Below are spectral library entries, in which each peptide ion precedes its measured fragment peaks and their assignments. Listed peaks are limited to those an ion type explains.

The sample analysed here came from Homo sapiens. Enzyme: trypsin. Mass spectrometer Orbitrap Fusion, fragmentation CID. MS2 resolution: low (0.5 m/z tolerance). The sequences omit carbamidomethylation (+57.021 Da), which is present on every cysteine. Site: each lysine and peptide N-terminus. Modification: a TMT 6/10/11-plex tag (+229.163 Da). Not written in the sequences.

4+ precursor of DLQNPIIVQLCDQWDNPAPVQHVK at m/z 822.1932
mz 376.2 intens 0.29 "y1" | mz 468.7 intens 0.25 "y6²⁺" | mz 552.8 intens 0.36 "y8²⁺" | mz 609.8 intens 0.31 "y9²⁺" | mz 667.5 intens 0.38 "y10²⁺" | mz 700.3 intens 0.24 "b4" | mz 722.1 intens 0.18 "y16³⁺" | mz 760.5 intens 0.30 "y11²⁺"
mz 881.8 intens 0.21 "y13²⁺" | mz 910.5 intens 0.47 "b6" | mz 962.1 intens 1.00 "y14²⁺" | mz 977.3 intens 0.27 "b14²⁺" | mz 1018.6 intens 0.36 "y15²⁺" | mz 1023.6 intens 0.24 "b7" | mz 1082.7 intens 0.20 "y16²⁺ or b16-H2O²⁺" | mz 1122.6 intens 0.36 "b8"
mz 1132.3 intens 0.26 "y17²⁺" | mz 1175.8 intens 0.18 "b18²⁺"
Assignment confidence: 0.99

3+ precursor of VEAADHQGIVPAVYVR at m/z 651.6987
mz 426.6 intens 0.27 "b6²⁺" | mz 490.7 intens 0.86 "b7²⁺" | mz 519.2 intens 0.62 "b8²⁺" | mz 542.3 intens 0.16 "y15³⁺ or y10-H2O²⁺" | mz 551.4 intens 0.06 "y10²⁺" | mz 566.9 intens 0.10 "b9-H2O²⁺" | mz 575.8 intens 0.97 "b9²⁺" | mz 600.3 intens 0.06 "b4"
mz 616.4 intens 0.11 "b10-H2O²⁺" | mz 619.9 intens 0.22 "y11²⁺" | mz 625.4 intens 0.97 "b10²⁺" | mz 645.9 intens 0.74 "parent-H2O³⁺" | mz 704.4 intens 1.00 "y6" | mz 705.4 intens 0.26 "y6 13C" | mz 715.3 intens 0.42 "b5" | mz 748.4 intens 0.07 "y14²⁺"
mz 759.1 intens 0.06 "b13²⁺" | mz 803.4 intens 0.54 "y7" | mz 804.4 intens 0.13 "y7 13C" | mz 852.4 intens 0.27 "b6" | mz 916.5 intens 0.13 "y8" | mz 973.5 intens 0.71 "y9" | mz 974.5 intens 0.27 "y9 13C" | mz 1101.6 intens 0.14 "y10"
Assignment confidence: 0.99

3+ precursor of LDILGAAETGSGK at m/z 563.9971
mz 376.2 intens 0.07 "y1" | mz 433.2 intens 0.10 "y2" | mz 442.2 intens 0.03 "b7²⁺" | mz 506.9 intens 0.07 "b8²⁺" | mz 520.3 intens 0.07 "y3" | mz 543.3 intens 0.04 "a3" | mz 557.3 intens 0.08 "b9²⁺" | mz 558.0 intens 1.00 "parent-H2O³⁺"
mz 576.7 intens 0.12 "b10-H2O²⁺" | mz 577.3 intens 0.15 "y4" | mz 578.2 intens 0.02 "y4 13C" | mz 585.9 intens 0.05 "b10²⁺" | mz 629.4 intens 0.28 "b11²⁺" | mz 648.8 intens 0.08 "b12-H2O²⁺" | mz 657.7 intens 0.05 "b12²⁺" | mz 678.3 intens 0.02 "y5"
mz 812.5 intens 0.03 "b6" | mz 1012.5 intens 0.03 "b8"
Assignment confidence: 0.99